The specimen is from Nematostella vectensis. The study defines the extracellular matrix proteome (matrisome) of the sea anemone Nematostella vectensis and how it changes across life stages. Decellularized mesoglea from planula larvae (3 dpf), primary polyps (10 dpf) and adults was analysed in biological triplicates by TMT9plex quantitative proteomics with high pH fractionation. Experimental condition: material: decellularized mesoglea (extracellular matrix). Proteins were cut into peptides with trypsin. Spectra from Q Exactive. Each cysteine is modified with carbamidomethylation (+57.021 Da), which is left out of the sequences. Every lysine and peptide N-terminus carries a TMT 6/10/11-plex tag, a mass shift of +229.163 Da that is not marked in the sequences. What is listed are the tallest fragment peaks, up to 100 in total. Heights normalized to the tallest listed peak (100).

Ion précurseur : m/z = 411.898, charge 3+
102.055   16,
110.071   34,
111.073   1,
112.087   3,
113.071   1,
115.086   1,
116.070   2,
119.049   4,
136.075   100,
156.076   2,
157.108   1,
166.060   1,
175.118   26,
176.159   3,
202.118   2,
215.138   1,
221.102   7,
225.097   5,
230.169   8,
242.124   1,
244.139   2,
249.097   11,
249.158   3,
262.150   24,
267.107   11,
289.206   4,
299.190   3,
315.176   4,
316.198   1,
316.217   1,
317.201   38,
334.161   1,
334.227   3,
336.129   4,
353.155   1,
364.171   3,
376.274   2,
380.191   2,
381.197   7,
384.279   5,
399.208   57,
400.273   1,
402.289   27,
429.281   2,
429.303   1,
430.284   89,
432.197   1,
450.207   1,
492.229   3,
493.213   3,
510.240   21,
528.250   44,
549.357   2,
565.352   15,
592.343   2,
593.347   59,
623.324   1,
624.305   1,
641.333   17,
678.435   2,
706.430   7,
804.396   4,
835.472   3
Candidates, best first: {"SIYIEHSR": "99%"}
PTMs: only the fixed ones
Chemical formula: C52[13C]4H89N14[15N]O16
Monoisotopic mass: 1232.6716 Da
Cleavages seen: 7 of 7
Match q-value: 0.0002
From protein: Uncharacterized protein (NEMVEDRAFT_v1g208243, A7S831)
Position in protein: 621-628
Protein's organism: Nematostella vectensis
Order not shown by the fragments: none
Interpreted peaks: 175.118 is y1, 262.150 is y2, 399.208 is y3, 528.250 is y4, 641.333 is y5, 804.396 is y6, 317.201 is b1, 430.284 is b2, 593.347 is b3, 706.430 is b4, 835.472 is b5, 157.108 is y1-H2O, 244.139 is y2-H2O, 381.197 is y3-H2O, 510.240 is y4-H2O, 623.324 is y5-H2O, 624.305 is y5-NH3, 289.206 is a1, 402.289 is a2, 565.352 is a3, 678.435 is a4, 225.097 is internal HS, 249.097 is internal EH-H2O, 267.107 is internal EH, 380.191 is internal IEH, 102.055 is imm(E), 110.071 is imm(H), 112.087 is imm(R-NH3), 136.075 is imm(Y), 230.169 is intact tag, 111.073 is imm(H) M+1